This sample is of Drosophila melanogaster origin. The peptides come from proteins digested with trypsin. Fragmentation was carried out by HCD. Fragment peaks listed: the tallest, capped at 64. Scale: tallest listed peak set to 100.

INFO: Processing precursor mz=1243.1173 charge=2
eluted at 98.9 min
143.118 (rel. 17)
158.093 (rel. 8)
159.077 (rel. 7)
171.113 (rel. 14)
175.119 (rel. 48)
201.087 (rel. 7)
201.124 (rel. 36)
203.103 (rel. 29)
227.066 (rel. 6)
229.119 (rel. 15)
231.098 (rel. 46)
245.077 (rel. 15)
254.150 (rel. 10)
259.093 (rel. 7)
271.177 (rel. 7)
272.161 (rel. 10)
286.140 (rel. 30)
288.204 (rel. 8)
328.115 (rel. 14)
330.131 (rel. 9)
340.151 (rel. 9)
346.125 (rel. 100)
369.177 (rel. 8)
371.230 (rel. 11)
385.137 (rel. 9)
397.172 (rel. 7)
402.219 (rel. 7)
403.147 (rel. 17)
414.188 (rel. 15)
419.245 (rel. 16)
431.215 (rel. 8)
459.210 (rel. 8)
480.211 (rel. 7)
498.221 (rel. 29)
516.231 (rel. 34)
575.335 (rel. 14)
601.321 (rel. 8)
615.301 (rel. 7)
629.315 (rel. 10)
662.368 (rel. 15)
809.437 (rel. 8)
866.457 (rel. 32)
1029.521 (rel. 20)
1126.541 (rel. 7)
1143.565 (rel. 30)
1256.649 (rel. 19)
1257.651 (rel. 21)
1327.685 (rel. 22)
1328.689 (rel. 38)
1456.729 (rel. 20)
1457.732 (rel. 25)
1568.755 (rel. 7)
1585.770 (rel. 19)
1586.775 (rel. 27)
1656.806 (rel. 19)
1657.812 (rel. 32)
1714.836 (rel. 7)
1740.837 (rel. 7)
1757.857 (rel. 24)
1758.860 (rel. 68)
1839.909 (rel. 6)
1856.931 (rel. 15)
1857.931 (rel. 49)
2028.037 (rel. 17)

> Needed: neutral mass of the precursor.
Evaluating 2 × (m/z − 1.00728) gives 2484.220 Da.

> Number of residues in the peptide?
23 residues.

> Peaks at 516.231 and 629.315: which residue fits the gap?
They sit 113.084 apart, and that matches leucine or isoleucine (L/I) (residue mass 113.084).

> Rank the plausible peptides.
TEDIGIVTAEEALNYGFSGVMLR - 0.99

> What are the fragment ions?
175.119 (y1) | 288.204 (y2) | 419.245 (y3) | 575.335 (y5) | 662.368 (y6) | 809.437 (y7) | 866.457 (y8) | 1143.565 (y10) | 1256.649 (y11) | 1327.685 (y12) | 1585.770 (y14) | 1656.806 (y15) | 1757.857 (y16) | 1856.931 (y17) | 231.098 (b2) | 346.125 (b3) | 459.210 (b4) | 516.231 (b5) | 629.315 (b6) | 1029.521 (b10) | 1456.729 (b14) | 158.093 (y1-NH3) | 271.177 (y2-NH3) | 402.219 (y3-NH3) | 1126.541 (y10-NH3) | 1568.755 (y14-NH3) | 1740.837 (y16-NH3) | 1839.909 (y17-NH3) | 328.115 (b3-H2O) | 498.221 (b5-H2O) | 203.103 (a2) | 431.215 (a4) | 601.321 (a6) | 143.118 (internal IG-CO) | 171.113 (internal IG) | 201.087 (internal AE) | 201.124 (internal VT) | 227.066 (internal ED-H2O) | 229.119 (internal DI) | 245.077 (internal ED) | 254.150 (internal VTA-H2O) | 259.093 (internal EE) | 272.161 (internal VTA) | 286.140 (internal DIG) | 330.131 (internal AEE) | 371.230 (internal GIVT) | 1257.651 (y11 M+1) | 1457.732 (b14 M+1) | 1586.775 (y14 M+1) | 1657.812 (y15 M+1)

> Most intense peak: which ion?
Peak m/z 346.125 -> b3: the first 3 residues (TED), charge 1+.